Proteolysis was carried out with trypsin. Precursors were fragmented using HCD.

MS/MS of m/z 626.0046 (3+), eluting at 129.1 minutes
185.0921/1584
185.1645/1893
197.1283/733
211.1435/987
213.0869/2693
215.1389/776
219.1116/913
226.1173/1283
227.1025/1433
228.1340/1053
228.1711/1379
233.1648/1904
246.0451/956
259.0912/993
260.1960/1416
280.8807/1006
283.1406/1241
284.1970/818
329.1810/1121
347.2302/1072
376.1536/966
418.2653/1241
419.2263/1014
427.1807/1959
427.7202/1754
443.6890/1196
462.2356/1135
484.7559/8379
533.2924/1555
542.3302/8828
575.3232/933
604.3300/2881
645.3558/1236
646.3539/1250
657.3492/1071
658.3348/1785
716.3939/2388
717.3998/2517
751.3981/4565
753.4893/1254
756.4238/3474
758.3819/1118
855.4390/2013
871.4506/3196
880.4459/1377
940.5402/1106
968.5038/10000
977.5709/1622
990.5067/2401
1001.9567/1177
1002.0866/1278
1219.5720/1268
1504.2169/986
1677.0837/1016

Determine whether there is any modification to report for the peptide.
No reportable modification.

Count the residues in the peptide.
17 amino acid residues.

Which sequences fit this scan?
VKLEIAVNEEFADATVK - 0.99

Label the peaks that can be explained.
347.2302 = y3, 418.2653 = y4, 533.2924 = y5, 604.3300 = y6, 751.3981 = y7, 880.4459 = y8, 228.1711 = b2, 753.4893 = b7, 211.1435 = b2-NH3

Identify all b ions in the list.
b2 and b7.

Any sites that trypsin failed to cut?
Missed cleavage count: 1; located after K2.

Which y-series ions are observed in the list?
y3, y4, y5, y6, y7 and y8.

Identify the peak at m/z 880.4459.
Peak m/z 880.4459 -> y8: the last 8 residues (EFADATVK), charge 1+.